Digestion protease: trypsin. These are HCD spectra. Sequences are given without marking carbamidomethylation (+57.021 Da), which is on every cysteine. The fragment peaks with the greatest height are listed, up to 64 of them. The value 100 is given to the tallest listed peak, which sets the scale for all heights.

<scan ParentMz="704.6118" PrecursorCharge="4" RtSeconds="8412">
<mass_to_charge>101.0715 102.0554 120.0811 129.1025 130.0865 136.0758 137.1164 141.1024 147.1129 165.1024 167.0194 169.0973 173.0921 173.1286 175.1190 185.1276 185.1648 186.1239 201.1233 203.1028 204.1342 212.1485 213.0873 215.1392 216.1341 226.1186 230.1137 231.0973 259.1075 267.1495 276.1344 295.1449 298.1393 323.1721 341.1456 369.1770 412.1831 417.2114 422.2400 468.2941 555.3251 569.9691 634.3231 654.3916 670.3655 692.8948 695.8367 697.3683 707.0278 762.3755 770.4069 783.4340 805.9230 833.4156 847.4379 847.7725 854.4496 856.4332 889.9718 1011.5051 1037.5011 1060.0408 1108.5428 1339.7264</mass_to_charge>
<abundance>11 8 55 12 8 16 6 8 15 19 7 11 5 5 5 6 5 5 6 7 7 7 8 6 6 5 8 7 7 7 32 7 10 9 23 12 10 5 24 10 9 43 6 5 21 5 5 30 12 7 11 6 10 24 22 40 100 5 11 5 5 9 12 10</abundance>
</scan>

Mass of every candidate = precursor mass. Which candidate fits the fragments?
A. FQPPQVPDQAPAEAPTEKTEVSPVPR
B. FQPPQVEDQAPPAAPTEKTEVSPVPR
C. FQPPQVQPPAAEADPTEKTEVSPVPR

A = FQPPQVPDQAPAEAPTEKTEVSPVPR.

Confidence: very strong, 99%
Interpreted peaks: imm Q (101.0715); imm E (102.0554); imm F (120.0811); AP-CO internal (141.1024); AP internal (169.0973); y1 (175.1190); y3++ (186.1239); TE-CO internal (203.1028); PD internal (213.0873); QP internal (226.1186); TE internal (231.0973); b2-NH3 (259.1075); b2 (276.1344); PAE internal (298.1393); QPP internal (323.1721); PDQ internal (341.1456); APAE internal (369.1770); PDQA internal (412.1831); PPQV internal (422.2400); y4 (468.2941); y5 (555.3251); y16+++ (569.9691); PPQVPD internal (634.3231); y6 (654.3916); y12++ (670.3655); b6 (697.3683); y20+++ (707.0278); y14++ (770.4069); y7 (783.4340); y15++ (805.9230); y24+++ (847.4379); y24+++ 13C (847.7725); y16++ (854.4496); y17++ (889.9718); y19++ (1011.5051); b9 (1037.5011); y20++ (1060.0408); b10 (1108.5428); y12 (1339.7264)